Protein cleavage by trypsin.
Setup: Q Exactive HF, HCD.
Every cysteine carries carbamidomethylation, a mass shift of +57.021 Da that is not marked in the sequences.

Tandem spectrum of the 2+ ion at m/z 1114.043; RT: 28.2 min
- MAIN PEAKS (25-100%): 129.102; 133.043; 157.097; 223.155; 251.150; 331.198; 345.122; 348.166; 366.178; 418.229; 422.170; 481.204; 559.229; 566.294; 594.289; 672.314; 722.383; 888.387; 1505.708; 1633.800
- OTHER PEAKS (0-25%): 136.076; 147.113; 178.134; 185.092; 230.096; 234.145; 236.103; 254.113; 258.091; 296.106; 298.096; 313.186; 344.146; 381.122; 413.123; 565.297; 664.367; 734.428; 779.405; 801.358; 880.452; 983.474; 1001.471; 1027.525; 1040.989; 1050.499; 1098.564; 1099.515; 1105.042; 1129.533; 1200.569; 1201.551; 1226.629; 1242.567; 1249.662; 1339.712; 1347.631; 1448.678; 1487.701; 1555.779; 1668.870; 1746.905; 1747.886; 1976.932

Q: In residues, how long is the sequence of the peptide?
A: The peptide has 19 residues.

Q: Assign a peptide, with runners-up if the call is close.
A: HLDDLKGTFAQLSELHCDK (very high, 99%)

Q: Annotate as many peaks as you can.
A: 251.150 b2, 481.204 b4, 559.229 y4, 223.155 a2, 1505.708 y13, 422.170 y3, 594.289 b5, 133.043 imm(C(cam)), 566.294 a5, 672.314 y5, 722.383 b6, 888.387 y7, 129.102 y1-H2O, 348.166 b3-H2O, 366.178 b3, 1633.800 y14, 1105.042 p-H2O++, 1001.471 y8, 1200.569 y10, 1347.631 y11, 147.113 y1, 1040.989 b18++, 1668.870 b15, 1555.779 b14, 298.096 int. HC, 344.146 int. LDD, 1027.525 b9, 413.123 int. HCD, 1098.564 b10, 880.452 b8, 1487.701 y13-H2O, 801.358 y6, 1226.629 b11, 1339.712 b12, 1129.533 y9, 1448.678 y12, 1976.932 y17, 313.186 int. AQL, 983.474 b17++, 779.405 b7

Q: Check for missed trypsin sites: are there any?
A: 1 altogether: after K6.

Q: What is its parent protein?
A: Hemoglobin subunit gamma-2 (HBG2, P69892), residues 78 to 96; it is shared, with other genes numbering 1.